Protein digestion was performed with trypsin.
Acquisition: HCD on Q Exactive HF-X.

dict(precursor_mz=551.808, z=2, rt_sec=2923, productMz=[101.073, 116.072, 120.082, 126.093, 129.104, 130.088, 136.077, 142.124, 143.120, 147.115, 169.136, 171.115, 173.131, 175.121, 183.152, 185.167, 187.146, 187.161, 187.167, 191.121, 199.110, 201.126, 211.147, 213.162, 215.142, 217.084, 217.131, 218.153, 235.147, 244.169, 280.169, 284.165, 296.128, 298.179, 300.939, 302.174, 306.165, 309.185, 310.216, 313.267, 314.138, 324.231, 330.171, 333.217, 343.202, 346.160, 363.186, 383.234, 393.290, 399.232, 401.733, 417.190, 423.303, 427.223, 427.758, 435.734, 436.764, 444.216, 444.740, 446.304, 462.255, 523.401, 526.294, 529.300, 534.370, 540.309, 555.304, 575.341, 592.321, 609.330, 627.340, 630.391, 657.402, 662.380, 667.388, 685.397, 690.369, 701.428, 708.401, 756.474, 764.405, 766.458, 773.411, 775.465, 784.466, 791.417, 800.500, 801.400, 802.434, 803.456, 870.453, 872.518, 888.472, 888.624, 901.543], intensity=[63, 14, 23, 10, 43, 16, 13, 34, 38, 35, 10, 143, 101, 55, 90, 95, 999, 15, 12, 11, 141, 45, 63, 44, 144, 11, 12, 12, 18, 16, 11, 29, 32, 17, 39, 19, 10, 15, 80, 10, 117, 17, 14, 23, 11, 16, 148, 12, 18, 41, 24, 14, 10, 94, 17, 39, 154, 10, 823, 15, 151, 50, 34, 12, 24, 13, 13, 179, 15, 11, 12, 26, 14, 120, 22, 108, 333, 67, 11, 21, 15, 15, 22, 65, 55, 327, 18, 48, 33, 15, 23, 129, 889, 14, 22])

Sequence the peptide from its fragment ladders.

The precursor ion (m/z 551.808, charge 2+) has a neutral mass of 1101.601 Da.

The y-ion series, read from the C-terminus, with a start of 19.018 (water plus a proton):
y1 175.121: +156.103 = R
y2 306.165: +131.044 = M
y3 363.186: +57.021 = G
y4 462.255: +99.069 = V
y5 575.341: +113.086 = L/I
y6 690.369: +115.028 = D
y7 791.417: +101.048 = T
y8 888.472: +97.055 = P
From the last y ion up to MH+: 214.14 = a mass that would fit L/I + T

That gives <214.14>PTDLVGMR; these steps do not settle the rest. L stands for leucine or isoleucine, which have the same mass.

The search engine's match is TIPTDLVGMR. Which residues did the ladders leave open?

- TI: calculated 214.132, observed 214.14
The peptide's calculated mass is 1101.585 Da.

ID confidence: almost certain
Labelled peaks:
m/z 171.115: int PT-CO
m/z 175.121: y1
m/z 183.152: int IP-CO
m/z 185.167: int LV-CO
m/z 187.146: a2
m/z 199.110: int PT
m/z 211.147: int IP
m/z 213.162: int LV
m/z 215.142: b2
m/z 217.084: int TD
m/z 296.128: int PTD-H2O
m/z 306.165: y2
m/z 314.138: int PTD
m/z 330.171: int TDL
m/z 346.160: y3-NH3
m/z 363.186: y3
m/z 427.223: int IPTD
m/z 435.734: y8-H2O^2
m/z 444.740: y8^2
m/z 462.255: y4
m/z 526.294: int PTDLV
m/z 575.341: y5
m/z 690.369: y6
m/z 773.411: y7-H2O
m/z 791.417: y7
m/z 870.453: y8-H2O
m/z 888.472: y8
Probable second peptide in the scan: KIAESVGVPLSEISVK, charge 3, m/z 552.66; its peaks: y1 147.115, y3 333.217, y4 446.304, y6 662.380, b7 685.397, y7 775.465, b8 784.466, y8 872.518